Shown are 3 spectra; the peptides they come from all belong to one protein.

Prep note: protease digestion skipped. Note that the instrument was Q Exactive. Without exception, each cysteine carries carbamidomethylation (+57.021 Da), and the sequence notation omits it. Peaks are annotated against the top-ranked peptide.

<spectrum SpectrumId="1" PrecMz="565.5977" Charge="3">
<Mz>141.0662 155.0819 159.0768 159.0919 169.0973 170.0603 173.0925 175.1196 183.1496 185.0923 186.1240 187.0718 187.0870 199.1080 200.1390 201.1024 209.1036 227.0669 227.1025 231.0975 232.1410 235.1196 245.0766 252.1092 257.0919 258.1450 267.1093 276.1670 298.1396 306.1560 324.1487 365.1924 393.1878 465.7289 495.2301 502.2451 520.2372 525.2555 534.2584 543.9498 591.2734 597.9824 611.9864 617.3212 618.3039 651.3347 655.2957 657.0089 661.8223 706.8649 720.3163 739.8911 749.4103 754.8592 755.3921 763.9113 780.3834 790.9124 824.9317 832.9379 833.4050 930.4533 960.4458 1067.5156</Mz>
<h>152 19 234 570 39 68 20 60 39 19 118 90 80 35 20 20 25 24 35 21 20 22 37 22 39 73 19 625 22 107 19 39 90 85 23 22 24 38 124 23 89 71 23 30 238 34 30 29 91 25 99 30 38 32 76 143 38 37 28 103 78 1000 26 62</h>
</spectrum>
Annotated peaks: 175.1196 (y1+ +R); 276.1670 (y2+ +T); 520.2372 (y4+ +ED); 591.2734 (y5+ +A); 720.3163 (y6+ +E); 833.4050 (y7+ +L); 930.4533 (y8+ +P); 465.7289 (y8++); 1067.5156 (y9+ +H); 534.2584 (y9++); 618.3039 (y11++ +PA); 661.8223 (y12++ +S); 754.8592 (y13++ +W); 187.0718 (b2+ +GE); 252.1092 (y4-NH3++); 525.2555 (y9-H2O++); 159.0768 (a2+); 169.0973 (internal PA); 185.0923 (internal SP); 209.1036 (internal AH); 227.0669 (internal ED-H2O); 235.1196 (internal HP); 245.0766 (internal ED); 306.1560 (internal PAH); 393.1878 (internal SPAH); 655.2957 (internal PLEAED); 159.0919 (W immonium)
Proposed peptide: GEWSPAHPLEAEDTR (confident)

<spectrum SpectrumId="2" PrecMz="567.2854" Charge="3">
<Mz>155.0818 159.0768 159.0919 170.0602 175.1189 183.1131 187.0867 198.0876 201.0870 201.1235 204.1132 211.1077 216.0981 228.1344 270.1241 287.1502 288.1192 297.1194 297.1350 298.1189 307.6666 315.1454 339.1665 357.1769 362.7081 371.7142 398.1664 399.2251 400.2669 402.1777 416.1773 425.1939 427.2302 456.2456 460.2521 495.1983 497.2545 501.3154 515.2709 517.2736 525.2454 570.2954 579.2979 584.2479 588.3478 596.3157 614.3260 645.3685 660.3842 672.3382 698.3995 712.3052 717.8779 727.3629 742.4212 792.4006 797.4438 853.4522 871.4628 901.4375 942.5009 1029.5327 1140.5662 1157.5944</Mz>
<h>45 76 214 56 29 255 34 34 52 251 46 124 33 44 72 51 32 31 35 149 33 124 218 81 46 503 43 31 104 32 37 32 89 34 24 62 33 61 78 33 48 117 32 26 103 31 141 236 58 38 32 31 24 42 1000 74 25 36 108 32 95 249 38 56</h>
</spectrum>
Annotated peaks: 400.2669 (y3+ +PRK); 501.3154 (y4+ +T); 588.3478 (y5+ +S); 645.3685 (y6+ +G); 742.4212 (y7+ +P); 371.7142 (y7++); 871.4628 (y8+ +E); 942.5009 (y9+ +A); 1029.5327 (y10+ +S); 515.2709 (y10++); 1157.5944 (y11+ +Q); 579.2979 (y11++); 672.3382 (y12++ +W); 357.1769 (b3+ +EVQ); 362.7081 (y7-H2O++); 853.4522 (y8-H2O+); 427.2302 (y8-H2O++); 1140.5662 (y11-NH3+); 570.2954 (y11-H2O++); 727.3629 (y13-H2O++); 211.1077 (b2-H2O+); 339.1665 (b3-H2O+); 525.2454 (b4-H2O+); 201.1235 (a2+); 155.0818 (internal PG); 159.0768 (internal SA); 198.0876 (internal QS-H2O); 201.0870 (internal AE); 216.0981 (internal QS); 228.1344 (internal VQ); 287.1502 (internal QW-CO); 288.1192 (internal SAE); 315.1454 (internal QW); 402.1777 (internal WQS); 416.1773 (internal QSAE); 596.3157 (internal PGSTPR); 159.0919 (W immonium)
Proposed peptide: EVQWQSAEPGSTPRK (confident)

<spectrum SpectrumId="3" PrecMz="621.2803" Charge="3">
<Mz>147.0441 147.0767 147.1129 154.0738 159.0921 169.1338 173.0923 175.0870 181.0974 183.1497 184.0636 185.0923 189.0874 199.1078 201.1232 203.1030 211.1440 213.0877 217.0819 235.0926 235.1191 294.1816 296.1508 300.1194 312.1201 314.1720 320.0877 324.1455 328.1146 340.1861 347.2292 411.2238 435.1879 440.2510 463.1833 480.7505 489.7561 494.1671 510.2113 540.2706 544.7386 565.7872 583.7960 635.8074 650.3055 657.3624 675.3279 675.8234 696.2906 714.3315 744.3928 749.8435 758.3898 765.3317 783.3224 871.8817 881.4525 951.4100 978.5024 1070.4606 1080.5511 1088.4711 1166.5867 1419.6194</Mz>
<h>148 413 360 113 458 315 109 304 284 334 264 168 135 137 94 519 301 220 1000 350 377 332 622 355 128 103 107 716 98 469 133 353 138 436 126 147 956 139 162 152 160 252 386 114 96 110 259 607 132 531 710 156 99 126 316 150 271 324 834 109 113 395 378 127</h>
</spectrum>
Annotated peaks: 235.0926 (y2+ +DT); 324.1455 (b2+ +HW); 510.2113 (b4+ +GE); 696.2906 (b5+ +W); 783.3224 (b6+ +S); 951.4100 (b8+ +PA); 1088.4711 (b9+ +H); 544.7386 (b9++); 714.3315 (b12++ +PLE); 749.8435 (b13++ +A); 871.8817 (b15++ +ED); 217.0819 (y2-H2O+); 1070.4606 (b9-H2O+); 296.1508 (a2+); 314.1720 (internal LEA); 340.1861 (internal PLE); 411.2238 (internal PLEA); 540.2706 (internal PLEAE); 159.0921 (W immonium)
Proposed peptide: HWGEWSPAHPLEAEDT (probable)

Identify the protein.
Granulocyte-macrophage colony-stimulating factor receptor subunit alpha (Csf2ra, Q00941, Mus musculus).

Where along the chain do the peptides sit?
EVQWQSAEPGSTPRK (262-276), HWGEWSPAHPLEAEDT (309-324), GEWSPAHPLEAEDTR (311-325).

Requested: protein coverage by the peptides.
The coverage comes to 32 of 388 residues, or 8%.